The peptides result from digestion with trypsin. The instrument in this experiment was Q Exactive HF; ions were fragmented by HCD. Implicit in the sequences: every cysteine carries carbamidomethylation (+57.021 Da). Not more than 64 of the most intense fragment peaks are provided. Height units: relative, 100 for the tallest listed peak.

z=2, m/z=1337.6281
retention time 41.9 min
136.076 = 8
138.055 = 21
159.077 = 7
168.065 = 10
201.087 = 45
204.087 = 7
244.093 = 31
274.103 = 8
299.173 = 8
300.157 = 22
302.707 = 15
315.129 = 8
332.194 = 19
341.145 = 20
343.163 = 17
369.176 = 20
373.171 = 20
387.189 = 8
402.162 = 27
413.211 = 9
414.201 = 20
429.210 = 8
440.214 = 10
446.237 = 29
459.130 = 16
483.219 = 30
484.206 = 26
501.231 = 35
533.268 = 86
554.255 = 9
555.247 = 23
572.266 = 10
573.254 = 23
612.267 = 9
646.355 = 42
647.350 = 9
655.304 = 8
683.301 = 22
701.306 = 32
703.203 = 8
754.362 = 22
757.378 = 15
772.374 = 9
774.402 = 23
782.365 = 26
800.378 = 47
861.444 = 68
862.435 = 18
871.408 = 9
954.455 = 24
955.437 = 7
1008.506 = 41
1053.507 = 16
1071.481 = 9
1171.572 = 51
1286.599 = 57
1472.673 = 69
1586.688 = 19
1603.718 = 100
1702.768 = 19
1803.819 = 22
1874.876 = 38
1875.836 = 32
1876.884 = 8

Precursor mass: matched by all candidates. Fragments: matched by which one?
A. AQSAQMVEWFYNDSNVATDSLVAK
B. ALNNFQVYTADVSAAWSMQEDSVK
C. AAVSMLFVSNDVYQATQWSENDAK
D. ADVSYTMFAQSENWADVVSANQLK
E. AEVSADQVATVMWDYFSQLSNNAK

Candidate E. Matching b and y ions: 0 for A, 2 for B, 0 for C, 1 for D and 21 for E.

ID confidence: 0.99
Matched peaks: 332.194 is y3, 446.237 is y4, 533.268 is y5, 646.355 is y6, 774.402 is y7, 861.444 is y8, 1008.506 is y9, 1171.572 is y10, 1286.599 is y11, 1472.673 is y12, 1603.718 is y13, 1702.768 is y14, 1803.819 is y15, 1874.876 is y16, 201.087 is b2, 300.157 is b3, 387.189 is b4, 573.254 is b6, 701.306 is b7, 800.378 is b8, 871.408 is b9, 429.210 is y4-NH3, 757.378 is y7-NH3, 1586.688 is y13-NH3, 369.176 is b4-H2O, 440.214 is b5-H2O, 555.247 is b6-H2O, 683.301 is b7-H2O, 782.365 is b8-H2O, 954.455 is b10-H2O, 955.437 is b10-NH3, 1053.507 is b11-H2O, 159.077 is int SA, 244.093 is int DQ, 274.103 is int SAD, 299.173 is int QVA, 315.129 is int ADQ, 343.163 is int DQV, 373.171 is int VSAD, 402.162 is int SADQ, 414.201 is int ADQV, 136.076 is imm Y